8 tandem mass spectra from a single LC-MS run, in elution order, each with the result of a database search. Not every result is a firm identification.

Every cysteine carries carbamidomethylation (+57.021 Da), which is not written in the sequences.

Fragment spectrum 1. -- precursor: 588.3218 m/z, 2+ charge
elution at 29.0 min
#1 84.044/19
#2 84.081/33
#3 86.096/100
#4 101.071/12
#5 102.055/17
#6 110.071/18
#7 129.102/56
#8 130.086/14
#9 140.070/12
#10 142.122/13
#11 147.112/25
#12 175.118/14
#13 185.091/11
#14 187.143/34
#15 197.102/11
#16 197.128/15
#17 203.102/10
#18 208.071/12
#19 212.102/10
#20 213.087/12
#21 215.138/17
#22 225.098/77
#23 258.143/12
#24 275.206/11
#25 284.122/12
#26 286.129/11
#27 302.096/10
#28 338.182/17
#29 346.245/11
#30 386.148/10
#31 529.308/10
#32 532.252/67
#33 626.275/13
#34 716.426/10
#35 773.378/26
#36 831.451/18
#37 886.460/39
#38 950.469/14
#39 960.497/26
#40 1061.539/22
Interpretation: ITEDDAALAKK picked at isotope +1
Estimated confidence: secure
PTMs: none
Chemical formula: C50H87N13O19
Monoisotopic mass: 1173.6241 Da
Explained intensity: 50%
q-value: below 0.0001
Order not fixed by the main ion series: D5-L8
Peak annotations:
#1 84.044/19 [imm. E-H2O]
#2 84.081/33 [imm. K-NH3]
#3 86.096/100 [imm. L/I]
#4 101.071/12 [unassigned]
#5 102.055/17 [imm. E]
#6 110.071/18 [unassigned]
#7 129.102/56 [y1-H2O]
#8 130.086/14 [y1-NH3]
#9 140.070/12 [unassigned]
#10 142.122/13 [unassigned]
#11 147.112/25 [y1]
#12 175.118/14 [unassigned]
#13 185.091/11 [unassigned]
#14 187.143/34 [a2]
#15 197.102/11 [unassigned]
#16 197.128/15 [b2-H2O]
#17 203.102/10 [unassigned]
#18 208.071/12 [unassigned]
#19 212.102/10 [unassigned]
#20 213.087/12 [unassigned]
#21 215.138/17 [b2]
#22 225.098/77 [unassigned]
#23 258.143/12 [unassigned]
#24 275.206/11 [y2]
#25 284.122/12 [unassigned]
#26 286.129/11 [unassigned]
#27 302.096/10 [internal DDA]
#28 338.182/17 [unassigned]
#29 346.245/11 [y3]
#30 386.148/10 [unassigned]
#31 529.308/10 [unassigned]
#32 532.252/67 [unassigned]
#33 626.275/13 [unassigned]
#34 716.426/10 [y7]
#35 773.378/26 [unassigned]
#36 831.451/18 [y8]
#37 886.460/39 [unassigned]
#38 950.469/14 [unassigned]
#39 960.497/26 [y9]
#40 1061.539/22 [y10]

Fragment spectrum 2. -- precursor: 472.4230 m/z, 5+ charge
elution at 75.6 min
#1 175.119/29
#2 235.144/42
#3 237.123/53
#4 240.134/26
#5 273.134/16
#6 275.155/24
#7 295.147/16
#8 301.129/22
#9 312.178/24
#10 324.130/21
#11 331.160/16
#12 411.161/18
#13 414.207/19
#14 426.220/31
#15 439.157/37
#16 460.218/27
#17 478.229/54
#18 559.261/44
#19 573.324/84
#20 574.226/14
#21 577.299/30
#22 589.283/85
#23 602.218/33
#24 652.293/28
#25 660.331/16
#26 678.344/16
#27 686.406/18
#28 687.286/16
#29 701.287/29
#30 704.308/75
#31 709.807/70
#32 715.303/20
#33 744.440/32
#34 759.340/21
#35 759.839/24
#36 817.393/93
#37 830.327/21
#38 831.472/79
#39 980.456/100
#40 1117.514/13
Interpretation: SDKFVTYVN(deam)GEHYIDYNHR
Estimated confidence: secure
PTMs: deamidation on N9
Chemical formula: C106H148N28O34
Monoisotopic mass: 2357.0713 Da
Explained intensity: 66%
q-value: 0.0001
Order not fixed by the main ion series: S1-K3, G10-E11
Peak annotations:
#1 175.119/29 [y1]
#2 235.144/42 [unassigned]
#3 237.123/53 [unassigned]
#4 240.134/26 [unassigned]
#5 273.134/16 [y6^3]
#6 275.155/24 [unassigned]
#7 295.147/16 [y4^2]
#8 301.129/22 [internal HY]
#9 312.178/24 [y2]
#10 324.130/21 [internal GEH]
#11 331.160/16 [b3]
#12 411.161/18 [unassigned]
#13 414.207/19 [unassigned]
#14 426.220/31 [y3]
#15 439.157/37 [internal N(deam)GEH]
#16 460.218/27 [b12^3]
#17 478.229/54 [b4]
#18 559.261/44 [y8^2]
#19 573.324/84 [unassigned]
#20 574.226/14 [unassigned]
#21 577.299/30 [b5]
#22 589.283/85 [y4]
#23 602.218/33 [unassigned]
#24 652.293/28 [y10^2]
#25 660.331/16 [b6-H2O]
#26 678.344/16 [b6]
#27 686.406/18 [unassigned]
#28 687.286/16 [y5-NH3]
#29 701.287/29 [y11-NH3^2]
#30 704.308/75 [y5]
#31 709.807/70 [y11^2]
#32 715.303/20 [unassigned]
#33 744.440/32 [unassigned]
#34 759.340/21 [y12^2]
#35 759.839/24 [y12^2 13C]
#36 817.393/93 [y6]
#37 830.327/21 [unassigned]
#38 831.472/79 [unassigned]
#39 980.456/100 [y7]
#40 1117.514/13 [y8]

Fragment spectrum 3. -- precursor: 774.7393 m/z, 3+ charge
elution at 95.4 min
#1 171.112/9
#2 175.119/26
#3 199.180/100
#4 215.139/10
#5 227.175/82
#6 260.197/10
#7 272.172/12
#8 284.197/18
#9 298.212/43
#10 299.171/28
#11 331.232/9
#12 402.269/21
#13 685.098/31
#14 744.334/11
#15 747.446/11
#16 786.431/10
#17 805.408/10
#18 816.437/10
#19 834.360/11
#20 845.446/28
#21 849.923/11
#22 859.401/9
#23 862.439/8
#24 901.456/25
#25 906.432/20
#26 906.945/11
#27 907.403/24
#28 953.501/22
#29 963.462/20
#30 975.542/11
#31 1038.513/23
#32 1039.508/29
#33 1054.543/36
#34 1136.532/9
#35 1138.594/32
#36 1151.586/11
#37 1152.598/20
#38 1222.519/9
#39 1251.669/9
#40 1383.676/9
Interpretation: LIAVNN(deam)SNLDNVTHEDAVAALK
Estimated confidence: uncertain
Next best: LIAVNNSNLDN(deam)VTHEDAVAALK (outside chance); LIAVN(deam)NSNLDNVTHEDAVAALK (outside chance); LIAVNNSN(deam)LDNVTHEDAVAALK (outside chance)
The doubt is over which residue is modified.
Peak annotations (top candidate):
#1 171.112/9 [internal AV]
#2 175.119/26 [unassigned]
#3 199.180/100 [a2]
#4 215.139/10 [unassigned]
#5 227.175/82 [b2]
#6 260.197/10 [y2]
#7 272.172/12 [unassigned]
#8 284.197/18 [internal IAV]
#9 298.212/43 [b3]
#10 299.171/28 [unassigned]
#11 331.232/9 [y3]
#12 402.269/21 [y4]
#13 685.098/31 [unassigned]
#14 744.334/11 [unassigned]
#15 747.446/11 [unassigned]
#16 786.431/10 [unassigned]
#17 805.408/10 [y15^2]
#18 816.437/10 [y8]
#19 834.360/11 [unassigned]
#20 845.446/28 [unassigned]
#21 849.923/11 [unassigned]
#22 859.401/9 [unassigned]
#23 862.439/8 [unassigned]
#24 901.456/25 [unassigned]
#25 906.432/20 [y17^2]
#26 906.945/11 [unassigned]
#27 907.403/24 [unassigned]
#28 953.501/22 [y9]
#29 963.462/20 [y18^2]
#30 975.542/11 [unassigned]
#31 1038.513/23 [b10-NH3]
#32 1039.508/29 [y20-H2O^2]
#33 1054.543/36 [y10]
#34 1136.532/9 [unassigned]
#35 1138.594/32 [unassigned]
#36 1151.586/11 [unassigned]
#37 1152.598/20 [unassigned]
#38 1222.519/9 [unassigned]
#39 1251.669/9 [unassigned]
#40 1383.676/9 [unassigned]

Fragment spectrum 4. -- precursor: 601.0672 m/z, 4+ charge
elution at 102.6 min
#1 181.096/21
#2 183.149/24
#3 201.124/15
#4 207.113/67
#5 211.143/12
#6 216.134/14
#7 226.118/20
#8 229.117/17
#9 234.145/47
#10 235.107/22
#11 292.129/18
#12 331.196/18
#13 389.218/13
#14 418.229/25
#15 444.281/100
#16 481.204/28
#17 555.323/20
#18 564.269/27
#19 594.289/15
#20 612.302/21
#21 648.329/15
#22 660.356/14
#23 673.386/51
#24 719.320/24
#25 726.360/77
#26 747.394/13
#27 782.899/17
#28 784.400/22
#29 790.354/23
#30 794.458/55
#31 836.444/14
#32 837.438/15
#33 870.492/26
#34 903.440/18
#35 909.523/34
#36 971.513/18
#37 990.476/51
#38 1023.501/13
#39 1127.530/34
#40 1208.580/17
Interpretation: DKGQTSQLIHDIDLYTQPISK picked at isotope +1
Estimated confidence: probable
PTMs: none
Chemical formula: C105H170N28O36
Monoisotopic mass: 2399.2333 Da
Explained intensity: 37%
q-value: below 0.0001
Order not fixed by the main ion series: D1-I9, H10-D11, I12-D13, T16-Q17, P18-I19, S20-K21
Peak annotations:
#1 181.096/21 [unassigned]
#2 183.149/24 [unassigned]
#3 201.124/15 [unassigned]
#4 207.113/67 [unassigned]
#5 211.143/12 [unassigned]
#6 216.134/14 [a2]
#7 226.118/20 [b2-H2O]
#8 229.117/17 [unassigned]
#9 234.145/47 [y2]
#10 235.107/22 [unassigned]
#11 292.129/18 [unassigned]
#12 331.196/18 [unassigned]
#13 389.218/13 [unassigned]
#14 418.229/25 [unassigned]
#15 444.281/100 [y4]
#16 481.204/28 [internal HDID]
#17 555.323/20 [unassigned]
#18 564.269/27 [unassigned]
#19 594.289/15 [unassigned]
#20 612.302/21 [b11^2]
#21 648.329/15 [unassigned]
#22 660.356/14 [unassigned]
#23 673.386/51 [y6]
#24 719.320/24 [unassigned]
#25 726.360/77 [b13^2]
#26 747.394/13 [unassigned]
#27 782.899/17 [b14^2]
#28 784.400/22 [unassigned]
#29 790.354/23 [unassigned]
#30 794.458/55 [unassigned]
#31 836.444/14 [y7]
#32 837.438/15 [unassigned]
#33 870.492/26 [unassigned]
#34 903.440/18 [unassigned]
#35 909.523/34 [unassigned]
#36 971.513/18 [b9]
#37 990.476/51 [unassigned]
#38 1023.501/13 [unassigned]
#39 1127.530/34 [unassigned]
#40 1208.580/17 [unassigned]

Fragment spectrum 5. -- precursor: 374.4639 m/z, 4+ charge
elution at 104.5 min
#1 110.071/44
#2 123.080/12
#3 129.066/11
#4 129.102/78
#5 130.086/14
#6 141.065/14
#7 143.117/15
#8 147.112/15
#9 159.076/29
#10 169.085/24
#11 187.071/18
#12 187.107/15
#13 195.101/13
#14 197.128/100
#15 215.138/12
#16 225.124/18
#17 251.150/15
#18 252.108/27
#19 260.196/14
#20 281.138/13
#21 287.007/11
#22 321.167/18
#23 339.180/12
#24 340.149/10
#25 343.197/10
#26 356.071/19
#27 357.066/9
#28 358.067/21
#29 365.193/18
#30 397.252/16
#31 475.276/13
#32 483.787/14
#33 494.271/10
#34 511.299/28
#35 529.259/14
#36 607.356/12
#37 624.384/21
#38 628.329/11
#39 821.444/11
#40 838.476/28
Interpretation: ELDAVKDVLNHLK picked at isotope +1
Estimated confidence: secure
PTMs: none
Chemical formula: C66H112N18O21
Monoisotopic mass: 1492.8249 Da
Explained intensity: 48%
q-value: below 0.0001
Order not fixed by the main ion series: E1-V5, D7-V8
Peak annotations:
#1 110.071/44 [imm. H]
#2 123.080/12 [unassigned]
#3 129.066/11 [unassigned]
#4 129.102/78 [y1-H2O]
#5 130.086/14 [y1-NH3]
#6 141.065/14 [unassigned]
#7 143.117/15 [unassigned]
#8 147.112/15 [y1]
#9 159.076/29 [unassigned]
#10 169.085/24 [unassigned]
#11 187.071/18 [unassigned]
#12 187.107/15 [unassigned]
#13 195.101/13 [unassigned]
#14 197.128/100 [unassigned]
#15 215.138/12 [a2]
#16 225.124/18 [b2-H2O]
#17 251.150/15 [unassigned]
#18 252.108/27 [unassigned]
#19 260.196/14 [y2]
#20 281.138/13 [unassigned]
#21 287.007/11 [unassigned]
#22 321.167/18 [unassigned]
#23 339.180/12 [unassigned]
#24 340.149/10 [b3-H2O]
#25 343.197/10 [internal VKD]
#26 356.071/19 [unassigned]
#27 357.066/9 [unassigned]
#28 358.067/21 [unassigned]
#29 365.193/18 [internal LNH]
#30 397.252/16 [y3]
#31 475.276/13 [y8-NH3^2]
#32 483.787/14 [y8^2]
#33 494.271/10 [y4-NH3]
#34 511.299/28 [y4]
#35 529.259/14 [unassigned]
#36 607.356/12 [y5-NH3]
#37 624.384/21 [y5]
#38 628.329/11 [unassigned]
#39 821.444/11 [y7-NH3]
#40 838.476/28 [y7]

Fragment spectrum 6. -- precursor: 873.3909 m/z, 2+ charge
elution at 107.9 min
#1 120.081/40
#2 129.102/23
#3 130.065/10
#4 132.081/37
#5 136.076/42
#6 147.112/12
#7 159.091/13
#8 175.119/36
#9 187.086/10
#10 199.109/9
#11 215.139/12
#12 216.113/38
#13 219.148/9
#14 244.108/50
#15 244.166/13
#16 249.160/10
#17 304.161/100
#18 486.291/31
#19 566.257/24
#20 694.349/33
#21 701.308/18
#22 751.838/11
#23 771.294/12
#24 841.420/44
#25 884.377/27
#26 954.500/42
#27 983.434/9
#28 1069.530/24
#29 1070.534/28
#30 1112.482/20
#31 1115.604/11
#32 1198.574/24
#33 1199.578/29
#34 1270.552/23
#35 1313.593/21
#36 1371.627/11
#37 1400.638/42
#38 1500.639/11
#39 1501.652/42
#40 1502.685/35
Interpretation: GWTSDEDLFKFDER picked at isotope +1
Estimated confidence: secure
PTMs: none
Chemical formula: C78H109N19O27
Monoisotopic mass: 1743.7740 Da
Explained intensity: 57%
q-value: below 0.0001
Order not fixed by the main ion series: G1-W2, F11-D12
Peak annotations:
#1 120.081/40 [imm. F]
#2 129.102/23 [unassigned]
#3 130.065/10 [unassigned]
#4 132.081/37 [unassigned]
#5 136.076/42 [unassigned]
#6 147.112/12 [unassigned]
#7 159.091/13 [imm. W]
#8 175.119/36 [y1]
#9 187.086/10 [unassigned]
#10 199.109/9 [unassigned]
#11 215.139/12 [unassigned]
#12 216.113/38 [a2]
#13 219.148/9 [unassigned]
#14 244.108/50 [b2]
#15 244.166/13 [unassigned]
#16 249.160/10 [unassigned]
#17 304.161/100 [y2]
#18 486.291/31 [unassigned]
#19 566.257/24 [y4]
#20 694.349/33 [y5]
#21 701.308/18 [unassigned]
#22 751.838/11 [unassigned]
#23 771.294/12 [unassigned]
#24 841.420/44 [y6]
#25 884.377/27 [unassigned]
#26 954.500/42 [y7]
#27 983.434/9 [unassigned]
#28 1069.530/24 [y8]
#29 1070.534/28 [y8 13C]
#30 1112.482/20 [unassigned]
#31 1115.604/11 [unassigned]
#32 1198.574/24 [y9]
#33 1199.578/29 [y9 13C]
#34 1270.552/23 [unassigned]
#35 1313.593/21 [y10]
#36 1371.627/11 [unassigned]
#37 1400.638/42 [y11]
#38 1500.639/11 [unassigned]
#39 1501.652/42 [unassigned]
#40 1502.685/35 [unassigned]

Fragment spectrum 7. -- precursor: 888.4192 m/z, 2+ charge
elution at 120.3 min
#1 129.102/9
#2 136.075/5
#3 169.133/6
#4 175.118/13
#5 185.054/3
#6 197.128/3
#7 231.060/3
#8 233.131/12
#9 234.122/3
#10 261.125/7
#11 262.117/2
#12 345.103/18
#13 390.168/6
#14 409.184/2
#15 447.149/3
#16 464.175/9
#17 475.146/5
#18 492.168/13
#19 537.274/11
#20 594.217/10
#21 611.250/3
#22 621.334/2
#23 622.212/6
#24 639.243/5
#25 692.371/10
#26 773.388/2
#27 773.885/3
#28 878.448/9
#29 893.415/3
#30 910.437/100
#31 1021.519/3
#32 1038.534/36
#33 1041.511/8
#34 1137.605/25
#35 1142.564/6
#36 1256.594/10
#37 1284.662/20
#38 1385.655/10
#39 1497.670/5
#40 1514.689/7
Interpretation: N(deam)DNFFVKPFESQFR
Estimated confidence: probable
Next best: NDN(deam)FFVKPFESQFR (outside chance)
The doubt is over which residue is modified.
PTMs: deamidation on N1
Chemical formula: C83H114N20O24
Monoisotopic mass: 1774.8315 Da
Explained intensity: 68%
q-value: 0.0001
Order not fixed by the main ion series: N1-D2, P8-E10, S11-F13
Peak annotations (top candidate):
#1 129.102/9 [unassigned]
#2 136.075/5 [unassigned]
#3 169.133/6 [unassigned]
#4 175.118/13 [y1]
#5 185.054/3 [unassigned]
#6 197.128/3 [unassigned]
#7 231.060/3 [b2]
#8 233.131/12 [unassigned]
#9 234.122/3 [internal NF-CO]
#10 261.125/7 [unassigned]
#11 262.117/2 [internal NF]
#12 345.103/18 [b3]
#13 390.168/6 [unassigned]
#14 409.184/2 [internal NFF]
#15 447.149/3 [unassigned]
#16 464.175/9 [a4]
#17 475.146/5 [b4-NH3]
#18 492.168/13 [b4]
#19 537.274/11 [y4]
#20 594.217/10 [unassigned]
#21 611.250/3 [unassigned]
#22 621.334/2 [unassigned]
#23 622.212/6 [b5-NH3]
#24 639.243/5 [b5]
#25 692.371/10 [unassigned]
#26 773.388/2 [y12^2]
#27 773.885/3 [y12^2 13C]
#28 878.448/9 [unassigned]
#29 893.415/3 [y7-NH3]
#30 910.437/100 [y7]
#31 1021.519/3 [y8-NH3]
#32 1038.534/36 [y8]
#33 1041.511/8 [unassigned]
#34 1137.605/25 [y9]
#35 1142.564/6 [unassigned]
#36 1256.594/10 [unassigned]
#37 1284.662/20 [y10]
#38 1385.655/10 [unassigned]
#39 1497.670/5 [unassigned]
#40 1514.689/7 [unassigned]

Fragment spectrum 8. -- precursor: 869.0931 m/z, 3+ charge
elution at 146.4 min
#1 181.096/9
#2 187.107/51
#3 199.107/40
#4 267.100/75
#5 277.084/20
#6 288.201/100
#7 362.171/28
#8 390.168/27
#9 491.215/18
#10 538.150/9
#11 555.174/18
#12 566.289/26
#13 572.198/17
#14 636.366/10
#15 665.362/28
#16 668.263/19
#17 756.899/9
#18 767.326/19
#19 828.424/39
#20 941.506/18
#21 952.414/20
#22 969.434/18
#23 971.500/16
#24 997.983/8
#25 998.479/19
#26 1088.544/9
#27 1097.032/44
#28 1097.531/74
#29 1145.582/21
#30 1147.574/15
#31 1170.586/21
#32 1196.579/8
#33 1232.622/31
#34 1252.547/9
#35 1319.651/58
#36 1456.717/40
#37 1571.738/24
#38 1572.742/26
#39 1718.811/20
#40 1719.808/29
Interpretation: unassigned

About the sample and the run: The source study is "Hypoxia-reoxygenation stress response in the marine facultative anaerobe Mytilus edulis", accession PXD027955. Origin (species): Mytilus edulis. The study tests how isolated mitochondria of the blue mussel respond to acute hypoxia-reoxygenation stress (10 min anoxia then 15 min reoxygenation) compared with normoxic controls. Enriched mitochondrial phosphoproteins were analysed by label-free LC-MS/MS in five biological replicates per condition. Experimental condition: material: digestive gland mitochondria; extract: phosphoprotein enrichment; treatment: normoxic control. Peptides were produced with trypsin as the protease. Acquisition instrument: Q Exactive.